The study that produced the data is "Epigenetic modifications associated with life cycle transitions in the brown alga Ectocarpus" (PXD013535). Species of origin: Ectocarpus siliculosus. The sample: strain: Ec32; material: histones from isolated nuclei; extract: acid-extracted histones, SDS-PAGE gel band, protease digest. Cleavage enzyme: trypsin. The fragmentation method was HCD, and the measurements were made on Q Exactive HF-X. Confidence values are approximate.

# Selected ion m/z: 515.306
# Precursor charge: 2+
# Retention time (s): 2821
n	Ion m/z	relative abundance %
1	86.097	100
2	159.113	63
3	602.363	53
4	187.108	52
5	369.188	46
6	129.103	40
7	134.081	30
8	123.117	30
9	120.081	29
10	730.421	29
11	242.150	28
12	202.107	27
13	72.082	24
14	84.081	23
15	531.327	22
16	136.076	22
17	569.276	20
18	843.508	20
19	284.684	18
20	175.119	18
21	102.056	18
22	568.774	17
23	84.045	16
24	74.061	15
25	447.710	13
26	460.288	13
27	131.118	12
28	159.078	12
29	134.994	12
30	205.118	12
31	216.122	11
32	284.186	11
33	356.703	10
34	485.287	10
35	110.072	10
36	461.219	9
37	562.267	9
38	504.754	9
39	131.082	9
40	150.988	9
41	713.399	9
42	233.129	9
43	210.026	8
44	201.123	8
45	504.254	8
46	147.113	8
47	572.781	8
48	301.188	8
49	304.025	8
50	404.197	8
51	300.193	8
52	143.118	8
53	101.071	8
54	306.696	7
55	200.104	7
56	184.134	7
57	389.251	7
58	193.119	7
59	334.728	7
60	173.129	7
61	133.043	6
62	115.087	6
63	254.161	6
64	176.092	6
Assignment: SVLQAAALTR
Estimated probability: 0.99
Mods: none | Monoisotopic mass: 1028.5978 Da | Explained intensity: 41% | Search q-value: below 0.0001 | Organism: Ectocarpus siliculosus | Order taken from the database: S1-V2, L8-T9
Annotated peaks:
175.119 → y1 +R
389.251 → y3 +LT
460.288 → y4 +A
531.327 → y5 +A
602.363 → y6 +A
730.421 → y7 +Q
843.508 → y8 +L
187.108 → b2 +SV
300.193 → b3 +L
713.399 → y7-NH3
159.113 → a2
72.082 → imm(V)
74.061 → imm(T)
84.045 → imm(Q-NH3)
86.097 → imm(L/I)
101.071 → imm(Q)